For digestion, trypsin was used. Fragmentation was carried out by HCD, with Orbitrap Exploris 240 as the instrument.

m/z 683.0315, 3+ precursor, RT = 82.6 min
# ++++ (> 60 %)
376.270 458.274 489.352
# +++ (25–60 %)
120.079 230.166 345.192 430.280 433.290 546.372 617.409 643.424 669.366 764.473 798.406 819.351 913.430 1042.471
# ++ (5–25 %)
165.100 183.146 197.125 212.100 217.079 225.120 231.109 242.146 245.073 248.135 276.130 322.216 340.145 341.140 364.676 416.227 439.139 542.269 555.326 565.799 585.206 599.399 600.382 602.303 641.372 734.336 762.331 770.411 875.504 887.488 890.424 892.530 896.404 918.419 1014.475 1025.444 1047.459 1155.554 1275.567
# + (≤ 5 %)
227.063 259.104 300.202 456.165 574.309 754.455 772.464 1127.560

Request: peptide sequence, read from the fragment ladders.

The precursor, m/z 683.0315 with charge state 3+, has neutral mass 2046.073 Da.

y series (read from the C-terminus; start 19.018, water plus a proton):
y1 376.270: +357.252 = K(+229.16)
y2 489.352: +113.082 = L/I
y3 617.409: +128.057 = Q
y4 764.473: +147.064 = F
y5 892.530: +128.057 = Q
Remainder from the last y ion to MH+: 1154.55 = an unassigned stretch

Reading the b ions from the N-terminus, with a proton (1.007) as the start:
b1 345.192: +344.185 = D with the terminal +229.16
b2 458.274: +113.082 = L/I
b3 555.326: +97.052 = P
b4 669.366: +114.040 = N
b5 798.406: +129.040 = E
b6 913.430: +115.024 = perhaps D
b7 1042.471: +129.041 = E
b8 1155.554: +113.083 = L/I

Putting the steps together: [TMT6plex]-DLPNE[115.024]ELQFQLK[TMT6plex]. This is not a full sequence. Each L may be isoleucine.

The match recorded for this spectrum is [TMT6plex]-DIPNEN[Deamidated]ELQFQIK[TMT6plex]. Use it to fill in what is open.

Gap 115.024 -> N[Deamidated] (115.027)
Total: 2046.104 Da calculated, 2046.073 Da from the precursor.

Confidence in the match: 0.99
Annotation:
- y1, 376.270
- y2, 489.352
- y3, 617.409
- y4, 764.473
- y5, 892.530
- b1, 345.192
- b2, 458.274
- b3, 555.326
- b4, 669.366
- b5, 798.406
- b6, 913.430
- b7, 1042.471
- b8, 1155.554
- y3-H2O, 599.399
- y3-NH3, 600.382
- y5-NH3, 875.504
- b6-NH3, 896.404
- b7-NH3, 1025.444
- a2, 430.280
- a4, 641.372
- a5, 770.411
- a7, 1014.475
- a8, 1127.560
- int(PN), 212.100
- int(EN[Deamidated]-CO), 217.079
- int(EN[Deamidated]-H2O), 227.063
- int(LQ), 242.146
- int(EN[Deamidated]), 245.073
- int(QF-CO), 248.135
- int(QF), 276.130
- int(PNE), 341.140
- int(PNEN[Deamidated]), 456.165
- int(PNEN[Deamidated]E), 585.206
- imm(F), 120.079
- intact tag, 230.166